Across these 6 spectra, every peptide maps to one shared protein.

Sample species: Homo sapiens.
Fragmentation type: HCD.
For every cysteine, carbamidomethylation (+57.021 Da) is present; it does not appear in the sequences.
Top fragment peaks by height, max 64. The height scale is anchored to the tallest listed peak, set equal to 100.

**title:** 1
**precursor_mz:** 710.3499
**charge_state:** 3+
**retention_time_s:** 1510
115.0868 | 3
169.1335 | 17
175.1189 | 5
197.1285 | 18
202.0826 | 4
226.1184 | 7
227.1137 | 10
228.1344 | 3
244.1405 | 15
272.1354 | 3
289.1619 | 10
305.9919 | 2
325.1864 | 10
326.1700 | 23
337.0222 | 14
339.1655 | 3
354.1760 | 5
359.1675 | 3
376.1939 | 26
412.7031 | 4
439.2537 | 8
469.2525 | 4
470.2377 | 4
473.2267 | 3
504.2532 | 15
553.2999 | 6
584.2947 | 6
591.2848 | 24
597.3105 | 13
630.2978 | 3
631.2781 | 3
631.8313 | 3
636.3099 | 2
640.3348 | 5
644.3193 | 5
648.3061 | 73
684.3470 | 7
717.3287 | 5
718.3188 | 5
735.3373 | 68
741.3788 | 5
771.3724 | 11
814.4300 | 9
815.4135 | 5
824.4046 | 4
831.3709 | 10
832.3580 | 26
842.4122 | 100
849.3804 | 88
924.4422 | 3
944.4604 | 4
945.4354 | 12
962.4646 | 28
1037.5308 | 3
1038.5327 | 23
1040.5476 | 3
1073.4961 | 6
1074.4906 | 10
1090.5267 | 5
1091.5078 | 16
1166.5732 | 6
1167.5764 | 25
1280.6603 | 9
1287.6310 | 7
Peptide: SRPQQSSAPVQ[Deamidated]LNSGSQSNR
Chance of being right: 0.99
Interpreted peaks: 175.1189 y1, 289.1619 y2, 376.1939 y3, 504.2532 y4, 591.2848 y5, 648.3061 y6, 735.3373 y7, 849.3804 y8, 962.4646 y9, 1091.5078 y10, 1287.6310 y12, 644.3193 y12 2+, 244.1405 b2, 469.2525 b4, 597.3105 b5, 684.3470 b6, 771.3724 b7, 842.4122 b8, 470.2377 b9 2+, 1038.5327 b10, 1167.5764 b11, 584.2947 b11 2+, 1280.6603 b12, 272.1354 y2-NH3, 359.1675 y3-NH3, 630.2978 y6-H2O, 631.2781 y6-NH3, 717.3287 y7-H2O, 718.3188 y7-NH3, 831.3709 y8-H2O, 832.3580 y8-NH3, 944.4604 y9-H2O, 945.4354 y9-NH3, 473.2267 y9-NH3 2+, 1073.4961 y10-H2O, 1074.4906 y10-NH3, 227.1137 b2-NH3, 824.4046 b8-H2O, 412.7031 b8-H2O 2+, 631.8313 b12-H2O 2+, 169.1335 int PV-CO, 197.1285 int PV, 202.0826 int NS, 226.1184 int PQ, 228.1344 int LN, 326.1700 int PVQ[Deamidated], 354.1760 int PQQ, 439.2537 int PVQ[Deamidated]L, 553.2999 int PVQ[Deamidated]LN, 640.3348 int PVQ[Deamidated]LNS

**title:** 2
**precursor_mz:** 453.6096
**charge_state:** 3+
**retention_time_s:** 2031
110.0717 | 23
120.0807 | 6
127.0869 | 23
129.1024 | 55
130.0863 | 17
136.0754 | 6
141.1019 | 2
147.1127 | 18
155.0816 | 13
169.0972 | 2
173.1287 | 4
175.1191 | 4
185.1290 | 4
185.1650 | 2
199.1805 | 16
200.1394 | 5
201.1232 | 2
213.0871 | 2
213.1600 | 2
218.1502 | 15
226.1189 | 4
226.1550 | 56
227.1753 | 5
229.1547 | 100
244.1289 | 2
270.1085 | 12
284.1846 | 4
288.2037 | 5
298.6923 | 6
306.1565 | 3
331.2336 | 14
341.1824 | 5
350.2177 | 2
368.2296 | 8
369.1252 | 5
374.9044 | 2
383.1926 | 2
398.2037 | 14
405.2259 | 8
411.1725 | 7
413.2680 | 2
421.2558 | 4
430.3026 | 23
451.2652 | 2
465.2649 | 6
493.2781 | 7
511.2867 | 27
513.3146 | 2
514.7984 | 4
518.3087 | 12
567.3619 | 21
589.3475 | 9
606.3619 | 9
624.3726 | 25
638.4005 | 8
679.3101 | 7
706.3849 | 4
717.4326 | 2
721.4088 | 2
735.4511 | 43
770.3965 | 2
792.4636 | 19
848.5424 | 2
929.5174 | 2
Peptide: GPDKIIPAHVIAK
Chance of being right: 0.99
Interpreted peaks: 147.1127 y1, 218.1502 y2, 331.2336 y3, 430.3026 y4, 567.3619 y5, 284.1846 y5 2+, 638.4005 y6, 735.4511 y7, 368.2296 y7 2+, 848.5424 y8, 155.0816 b2, 270.1085 b3, 398.2037 b4, 511.2867 b5, 624.3726 b6, 792.4636 b8, 929.5174 b9, 465.2649 b9 2+, 514.7984 b10 2+, 129.1024 y1-H2O, 130.0863 y1-NH3, 200.1394 y2-H2O, 201.1232 y2-NH3, 493.2781 b5-H2O, 606.3619 b6-H2O, 127.0869 a2, 141.1019 int PA-CO, 169.0972 int PA, 185.1290 int IA, 185.1650 int VI-CO, 199.1805 int II-CO, 213.0871 int PD, 213.1600 int VI, 227.1753 int II, 244.1289 int DK, 306.1565 int PAH, 341.1824 int PDK, 350.2177 int HVI, 405.2259 int PAHV, 421.2558 int AHVI, 518.3087 int PAHVI, 589.3475 int PAHVIA, 110.0717 immonium H

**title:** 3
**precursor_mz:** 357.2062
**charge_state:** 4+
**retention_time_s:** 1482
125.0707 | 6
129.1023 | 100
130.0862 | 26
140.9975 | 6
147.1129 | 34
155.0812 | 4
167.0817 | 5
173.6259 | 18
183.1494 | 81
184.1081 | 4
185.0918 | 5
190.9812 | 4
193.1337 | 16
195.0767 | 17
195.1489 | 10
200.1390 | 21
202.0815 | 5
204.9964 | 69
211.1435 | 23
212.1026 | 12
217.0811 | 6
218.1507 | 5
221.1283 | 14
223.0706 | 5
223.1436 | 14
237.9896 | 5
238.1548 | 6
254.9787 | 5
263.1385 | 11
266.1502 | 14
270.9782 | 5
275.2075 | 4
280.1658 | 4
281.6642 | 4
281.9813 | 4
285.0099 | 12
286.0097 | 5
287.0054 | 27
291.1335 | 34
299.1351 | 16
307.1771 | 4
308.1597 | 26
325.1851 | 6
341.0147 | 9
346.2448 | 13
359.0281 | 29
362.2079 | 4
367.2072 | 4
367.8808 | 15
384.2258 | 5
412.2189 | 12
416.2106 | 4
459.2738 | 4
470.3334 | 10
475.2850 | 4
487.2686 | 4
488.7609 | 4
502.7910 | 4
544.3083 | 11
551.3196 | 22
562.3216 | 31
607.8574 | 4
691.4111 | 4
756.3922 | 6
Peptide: NPIPSNLKSEAKK
Chance of being right: 0.99
Interpreted peaks: 147.1129 y1, 275.2075 y2, 346.2448 y3, 173.6259 y3 2+, 475.2850 y4, 562.3216 y5, 281.6642 y5 2+, 459.2738 y8 2+, 502.7910 y9 2+, 551.3196 y10 2+, 367.8808 y10 3+, 607.8574 y11 2+, 212.1026 b2, 325.1851 b3, 129.1023 y1-H2O, 130.0862 y1-NH3, 544.3083 y5-H2O, 195.0767 b2-NH3, 307.1771 b3-H2O, 308.1597 b3-NH3, 184.1081 a2, 299.1351 int PSN, 412.2189 int IPSN, 416.2106 int KSEA

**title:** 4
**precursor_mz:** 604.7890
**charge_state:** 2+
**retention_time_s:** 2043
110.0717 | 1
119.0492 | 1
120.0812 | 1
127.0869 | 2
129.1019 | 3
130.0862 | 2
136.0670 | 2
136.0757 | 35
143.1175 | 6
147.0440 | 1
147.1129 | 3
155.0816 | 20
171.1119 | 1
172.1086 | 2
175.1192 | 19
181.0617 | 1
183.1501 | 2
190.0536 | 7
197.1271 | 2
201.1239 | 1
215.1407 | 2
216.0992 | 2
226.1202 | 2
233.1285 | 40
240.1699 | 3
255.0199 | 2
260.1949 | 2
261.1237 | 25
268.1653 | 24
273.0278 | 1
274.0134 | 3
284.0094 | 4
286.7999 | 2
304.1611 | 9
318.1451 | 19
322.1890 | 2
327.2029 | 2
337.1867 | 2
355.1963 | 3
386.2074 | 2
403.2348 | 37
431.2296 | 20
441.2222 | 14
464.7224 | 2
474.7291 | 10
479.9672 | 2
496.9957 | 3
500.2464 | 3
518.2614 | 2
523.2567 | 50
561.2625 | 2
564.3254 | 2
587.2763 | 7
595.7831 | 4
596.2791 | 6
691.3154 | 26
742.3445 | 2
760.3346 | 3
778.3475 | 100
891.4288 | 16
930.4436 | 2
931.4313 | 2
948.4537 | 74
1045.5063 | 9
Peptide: YPGLSSYHER
Chance of being right: 0.99
Interpreted peaks: 175.1192 y1, 304.1611 y2, 441.2222 y3, 691.3154 y5, 778.3475 y6, 891.4288 y7, 948.4537 y8, 474.7291 y8 2+, 1045.5063 y9, 523.2567 y9 2+, 261.1237 b2, 318.1451 b3, 431.2296 b4, 518.2614 b5, 760.3346 y6-H2O, 930.4436 y8-H2O, 931.4313 y8-NH3, 500.2464 b5-H2O, 233.1285 a2, 403.2348 a4, 595.7831 p-H2O 2+, 596.2791 p-NH3 2+, 127.0869 int PG-CO, 143.1175 int GL-CO, 155.0816 int PG, 171.1119 int GL, 201.1239 int LS, 268.1653 int PGL, 355.1963 int PGLS, 110.0717 immonium H, 136.0757 immonium Y

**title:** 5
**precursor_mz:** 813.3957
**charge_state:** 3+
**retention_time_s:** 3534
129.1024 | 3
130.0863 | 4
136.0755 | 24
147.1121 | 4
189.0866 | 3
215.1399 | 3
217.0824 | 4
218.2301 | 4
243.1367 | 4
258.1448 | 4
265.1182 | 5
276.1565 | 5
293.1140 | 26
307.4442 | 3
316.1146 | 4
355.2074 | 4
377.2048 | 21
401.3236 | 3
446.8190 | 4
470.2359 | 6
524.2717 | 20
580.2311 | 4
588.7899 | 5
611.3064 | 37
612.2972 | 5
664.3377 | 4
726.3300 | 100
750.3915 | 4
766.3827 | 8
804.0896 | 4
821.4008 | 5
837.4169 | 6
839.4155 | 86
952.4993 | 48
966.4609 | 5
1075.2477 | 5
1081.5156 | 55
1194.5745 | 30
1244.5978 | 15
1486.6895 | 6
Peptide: DTPRPAQAEDLYEILDSFTEK
Chance of being right: 0.99
Interpreted peaks: 147.1121 y1, 276.1565 y2, 377.2048 y3, 524.2717 y4, 611.3064 y5, 726.3300 y6, 839.4155 y7, 952.4993 y8, 1244.5978 y10, 217.0824 b2, 470.2359 b4, 766.3827 b7, 837.4169 b8, 966.4609 b9, 1194.5745 b11, 1486.6895 b13, 129.1024 y1-H2O, 130.0863 y1-NH3, 258.1448 y2-H2O, 821.4008 y7-H2O, 588.7899 b11-H2O 2+, 189.0866 a2, 265.1182 int YE-CO, 293.1140 int YE, 316.1146 int AED, 355.2074 int TPR, 136.0755 immonium Y

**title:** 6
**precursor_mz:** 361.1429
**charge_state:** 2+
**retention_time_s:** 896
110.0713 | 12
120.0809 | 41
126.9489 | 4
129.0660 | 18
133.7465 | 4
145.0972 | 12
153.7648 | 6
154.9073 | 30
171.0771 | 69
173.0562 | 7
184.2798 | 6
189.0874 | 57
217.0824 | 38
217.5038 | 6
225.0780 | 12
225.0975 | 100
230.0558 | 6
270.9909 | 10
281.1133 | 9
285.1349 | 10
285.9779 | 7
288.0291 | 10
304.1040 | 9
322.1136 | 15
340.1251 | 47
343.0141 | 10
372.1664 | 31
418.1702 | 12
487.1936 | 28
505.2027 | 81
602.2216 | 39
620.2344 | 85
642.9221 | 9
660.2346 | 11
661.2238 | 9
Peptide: TDSHFD
Chance of being right: 0.90
Interpreted peaks: 281.1133 y2, 418.1702 y3, 505.2027 y4, 620.2344 y5, 217.0824 b2, 487.1936 y4-H2O, 602.2216 y5-H2O, 189.0874 a2, 225.0975 int SH, 285.1349 int HF, 322.1136 int DSH-H2O, 340.1251 int DSH, 372.1664 int SHF, 110.0713 immonium H, 120.0809 immonium F

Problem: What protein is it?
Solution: SH3 domain-containing YSC84-like protein 1 (SH3YL1, Q96HL8).

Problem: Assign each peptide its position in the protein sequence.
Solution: NPIPSNLKSEAKK (3-15), GPDKIIPAHVIAK (31-43), DTPRPAQAEDLYEILDSFTEK (193-213), SRPQQSSAPVQLNSGSQSNR (244-263), YPGLSSYHER (269-278), TDSHFD (316-321).

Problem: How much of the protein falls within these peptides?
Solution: Out of 342 residues, 83; that is 24%.